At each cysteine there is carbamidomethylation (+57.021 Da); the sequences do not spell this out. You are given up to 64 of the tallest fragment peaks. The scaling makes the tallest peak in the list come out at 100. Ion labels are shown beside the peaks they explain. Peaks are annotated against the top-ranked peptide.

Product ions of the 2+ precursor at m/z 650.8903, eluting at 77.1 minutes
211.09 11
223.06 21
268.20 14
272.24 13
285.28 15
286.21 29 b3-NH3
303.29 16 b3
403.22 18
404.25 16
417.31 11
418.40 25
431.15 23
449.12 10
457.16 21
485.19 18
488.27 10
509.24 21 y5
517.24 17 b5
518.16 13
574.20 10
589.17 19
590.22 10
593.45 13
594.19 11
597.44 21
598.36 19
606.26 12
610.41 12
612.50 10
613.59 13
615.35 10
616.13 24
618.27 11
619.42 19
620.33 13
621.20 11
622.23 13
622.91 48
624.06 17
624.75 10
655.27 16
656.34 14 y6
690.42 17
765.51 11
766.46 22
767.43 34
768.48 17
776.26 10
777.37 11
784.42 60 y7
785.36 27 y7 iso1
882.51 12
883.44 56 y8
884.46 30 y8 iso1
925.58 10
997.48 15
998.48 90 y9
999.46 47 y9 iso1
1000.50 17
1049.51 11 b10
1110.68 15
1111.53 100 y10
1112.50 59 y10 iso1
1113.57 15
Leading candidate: GK(+4)LDVQFSGLTK(+4) - confident
Formula: C58H89[2H]8N15O18; Calculated mass: 1299.7638 Da; Precursor mass error: +1.7 ppm; Matched intensity: 42%; Source protein: Filamin-A (FLNA, P21333); Residues: 905-916; Species: Homo sapiens; Precursor neutral mass: 1299.766 Da; Residues the ladder does not order: G1-K2, S8-L10, T11-K12

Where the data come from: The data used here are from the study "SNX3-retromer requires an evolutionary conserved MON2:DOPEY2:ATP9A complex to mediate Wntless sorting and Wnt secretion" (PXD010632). Biological source: Homo sapiens. Recorded for this sample: strain: RPE-1; material: cell lysate; extract: GFP nanotrap immunoprecipitation; silac channels: GFP (light), GFP-SNX3 (medium), GFP-SNX12 (heavy). Protease for the digest: trypsin. How were the spectra acquired? On LTQ Orbitrap Velos, using CID. Low-resolution MS/MS; allow 0.5 m/z on fragment masses.